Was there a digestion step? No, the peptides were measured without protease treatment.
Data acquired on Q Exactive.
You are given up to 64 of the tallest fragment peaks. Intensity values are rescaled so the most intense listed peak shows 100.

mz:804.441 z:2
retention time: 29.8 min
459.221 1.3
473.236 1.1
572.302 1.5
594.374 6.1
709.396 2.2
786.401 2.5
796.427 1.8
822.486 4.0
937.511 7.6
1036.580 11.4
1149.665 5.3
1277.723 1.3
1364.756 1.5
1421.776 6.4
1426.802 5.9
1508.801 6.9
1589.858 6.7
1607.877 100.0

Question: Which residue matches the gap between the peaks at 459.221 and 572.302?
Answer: The two peaks differ by 113.081; this matches leucine or isoleucine (L/I), residue mass 113.084.

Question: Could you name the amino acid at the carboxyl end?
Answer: Tyrosine (Y).

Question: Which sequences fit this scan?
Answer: VSGSQIVDIDKRKY (confidence 99%)

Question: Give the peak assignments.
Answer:
ion	m/z
b5	459.221
b6	572.302
y4	594.374
y5	709.396
b8	786.401
y6	822.486
y7	937.511
y8	1036.580
y9	1149.665
y10	1277.723
y11	1364.756
y12	1421.776
b13	1426.802
y13	1508.801
parent	1607.877

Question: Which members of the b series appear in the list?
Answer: b5, b6, b8 and b13.

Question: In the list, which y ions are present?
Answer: y4, y5, y6, y7, y8, y9, y10, y11, y12 and y13.